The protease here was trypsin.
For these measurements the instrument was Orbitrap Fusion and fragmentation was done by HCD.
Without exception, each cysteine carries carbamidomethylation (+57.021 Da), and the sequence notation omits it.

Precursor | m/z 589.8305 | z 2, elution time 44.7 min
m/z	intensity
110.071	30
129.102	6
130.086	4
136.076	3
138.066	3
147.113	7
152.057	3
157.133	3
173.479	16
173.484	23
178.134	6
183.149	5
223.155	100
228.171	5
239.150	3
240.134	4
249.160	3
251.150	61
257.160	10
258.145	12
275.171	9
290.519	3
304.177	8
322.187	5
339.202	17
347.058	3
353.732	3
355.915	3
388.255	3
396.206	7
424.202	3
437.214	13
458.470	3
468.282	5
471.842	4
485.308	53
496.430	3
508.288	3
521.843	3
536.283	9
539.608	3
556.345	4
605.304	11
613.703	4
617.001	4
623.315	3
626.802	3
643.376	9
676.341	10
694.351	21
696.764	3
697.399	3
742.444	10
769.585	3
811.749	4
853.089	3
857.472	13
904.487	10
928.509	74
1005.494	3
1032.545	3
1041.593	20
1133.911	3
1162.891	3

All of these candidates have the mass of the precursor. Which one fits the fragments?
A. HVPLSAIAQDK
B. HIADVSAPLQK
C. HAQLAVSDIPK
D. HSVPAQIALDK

B.

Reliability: 0.99
Peak assignments: 110.071 imm(H); 129.102 y(1)-H2O; 130.086 y(1)-NH3; 147.113 y(1); 223.155 a(2); 251.150 b(2); 257.160 y(2)-H2O; 258.145 y(2)-NH3; 275.171 y(2); 304.177 b(3)-H2O; 322.187 b(3); 339.202 int PLQ; 388.255 y(3); 396.206 b(8)^2; 437.214 b(4); 468.282 y(4)-NH3; 485.308 y(4); 508.288 a(5); 536.283 b(5); 556.345 y(5); 605.304 b(6)-H2O; 623.315 b(6); 643.376 y(6); 676.341 b(7)-H2O; 694.351 b(7); 742.444 y(7); 857.472 y(8); 904.487 b(9); 928.509 y(9); 1032.545 b(10); 1041.593 y(10)